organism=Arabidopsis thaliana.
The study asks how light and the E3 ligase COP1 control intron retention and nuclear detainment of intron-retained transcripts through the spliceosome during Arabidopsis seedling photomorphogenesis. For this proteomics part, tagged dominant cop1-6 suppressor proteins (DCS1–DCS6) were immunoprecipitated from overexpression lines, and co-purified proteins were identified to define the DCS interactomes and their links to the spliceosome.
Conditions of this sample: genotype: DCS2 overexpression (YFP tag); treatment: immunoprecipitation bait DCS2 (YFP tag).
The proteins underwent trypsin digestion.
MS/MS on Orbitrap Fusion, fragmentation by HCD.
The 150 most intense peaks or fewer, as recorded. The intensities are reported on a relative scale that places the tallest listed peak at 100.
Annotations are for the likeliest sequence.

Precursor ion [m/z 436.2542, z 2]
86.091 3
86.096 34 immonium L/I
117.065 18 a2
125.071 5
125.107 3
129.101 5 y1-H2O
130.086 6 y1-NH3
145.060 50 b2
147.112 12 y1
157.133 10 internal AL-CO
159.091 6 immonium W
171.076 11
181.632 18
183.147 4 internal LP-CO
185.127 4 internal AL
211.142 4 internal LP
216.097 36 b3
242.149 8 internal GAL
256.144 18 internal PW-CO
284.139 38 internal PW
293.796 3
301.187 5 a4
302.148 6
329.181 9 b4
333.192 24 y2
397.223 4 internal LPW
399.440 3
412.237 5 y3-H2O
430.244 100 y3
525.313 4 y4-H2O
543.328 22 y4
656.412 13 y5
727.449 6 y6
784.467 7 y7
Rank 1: SGALLPWK
Estimated confidence: very high, 99%
Alternative assignments: none close
Chemical formula: C42H66N10O10 | Calculated monoisotopic mass: 870.4963 Da | Precursor error: -2.9 ppm | Matched intensity: 90% | Cleavages seen: 7 of 7 | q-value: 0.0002 | Protein match: ATP synthase subunit a, chloroplastic (atpI, P56758) | Residues: 113-120 | Taxon: Arabidopsis thaliana | Precursor neutral mass: 870.494 Da | Cleavage: one end was not made by the enzyme | Residues the ladder does not order: none